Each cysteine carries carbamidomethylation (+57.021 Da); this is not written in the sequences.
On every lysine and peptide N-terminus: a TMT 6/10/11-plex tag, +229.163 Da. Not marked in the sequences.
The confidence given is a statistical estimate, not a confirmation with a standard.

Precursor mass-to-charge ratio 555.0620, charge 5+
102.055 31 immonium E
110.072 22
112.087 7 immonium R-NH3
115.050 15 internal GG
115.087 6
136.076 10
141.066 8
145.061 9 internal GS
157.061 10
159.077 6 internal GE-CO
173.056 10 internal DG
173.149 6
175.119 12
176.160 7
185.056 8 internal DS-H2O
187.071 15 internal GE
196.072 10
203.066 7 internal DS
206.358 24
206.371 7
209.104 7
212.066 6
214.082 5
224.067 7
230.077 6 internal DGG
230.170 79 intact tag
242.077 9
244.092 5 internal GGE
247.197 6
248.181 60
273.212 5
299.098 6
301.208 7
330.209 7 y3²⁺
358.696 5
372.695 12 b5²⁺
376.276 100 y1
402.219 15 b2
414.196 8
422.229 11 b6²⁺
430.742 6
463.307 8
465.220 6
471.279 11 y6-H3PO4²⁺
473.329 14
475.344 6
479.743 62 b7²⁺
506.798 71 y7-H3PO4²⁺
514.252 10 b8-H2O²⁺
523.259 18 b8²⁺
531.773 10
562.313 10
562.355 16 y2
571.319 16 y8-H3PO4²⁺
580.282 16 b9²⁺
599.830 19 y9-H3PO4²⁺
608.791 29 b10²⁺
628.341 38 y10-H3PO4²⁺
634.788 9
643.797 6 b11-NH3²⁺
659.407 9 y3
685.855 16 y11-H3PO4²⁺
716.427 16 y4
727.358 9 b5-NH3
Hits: {"GDRGEVDSNGSDGGEAS(ph)RGPWK": "very strong, 99%"}
Modifications: phosphorylation on S17; Monoisotopic mass: 2770.2714 Da; Intensity explained: 68%; Backbone bonds with an ion: 11 of 21; Source protein: Lysine-specific demethylase 3B (KDM3B, Q7LBC6); Protein's organism: Homo sapiens; Precursor neutral mass: 2770.274 Da; Residues the ladder does not order: G1-D2, R3-E5, S11-R18

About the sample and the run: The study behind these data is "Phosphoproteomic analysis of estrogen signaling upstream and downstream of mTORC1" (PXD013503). The biological source of the sample is Homo sapiens. Recorded on Q Exactive.